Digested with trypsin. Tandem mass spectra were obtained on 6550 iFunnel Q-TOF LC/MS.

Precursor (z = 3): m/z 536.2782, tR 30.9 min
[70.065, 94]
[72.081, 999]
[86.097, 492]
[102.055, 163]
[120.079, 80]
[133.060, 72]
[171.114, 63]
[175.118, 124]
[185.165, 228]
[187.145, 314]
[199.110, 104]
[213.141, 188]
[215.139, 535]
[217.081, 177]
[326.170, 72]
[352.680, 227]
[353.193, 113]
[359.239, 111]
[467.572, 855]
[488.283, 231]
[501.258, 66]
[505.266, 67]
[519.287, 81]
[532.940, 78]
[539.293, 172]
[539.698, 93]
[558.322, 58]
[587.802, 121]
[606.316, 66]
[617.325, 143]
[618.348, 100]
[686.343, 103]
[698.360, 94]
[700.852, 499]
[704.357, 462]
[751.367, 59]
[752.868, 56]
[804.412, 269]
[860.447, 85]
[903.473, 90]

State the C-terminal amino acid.
R = arginine.

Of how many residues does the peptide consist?
The peptide is 14 residues long.

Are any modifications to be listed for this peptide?
No, there is none to report.

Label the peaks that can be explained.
[(175.118, "y1"), (359.239, "y3"), (488.283, "y4"), (617.325, "y5"), (704.357, "y6"), (352.680, "y6++"), (860.447, "y8"), (505.266, "b4"), (618.348, "b5"), (804.412, "b7"), (903.473, "b8"), (686.343, "y6-H2O"), (185.165, "a2"), (217.081, "SE internal"), (72.081, "V immonium"), (86.097, "L/I immonium"), (102.055, "E immonium")]

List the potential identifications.
#1 VLYEIEGVSEELAR - 99%

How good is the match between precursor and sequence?
Expected m/z 536.2823; deviation -7.6 ppm.

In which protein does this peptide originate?
Large ribosomal subunit protein uL16 (rplP, Q88QM8), residues 102 to 115.

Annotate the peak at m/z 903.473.
For m/z 903.473, the assignment is b8: the first 8 residues (VLYEIEGV), charge 1+.

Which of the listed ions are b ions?
b4, b5, b7 and b8.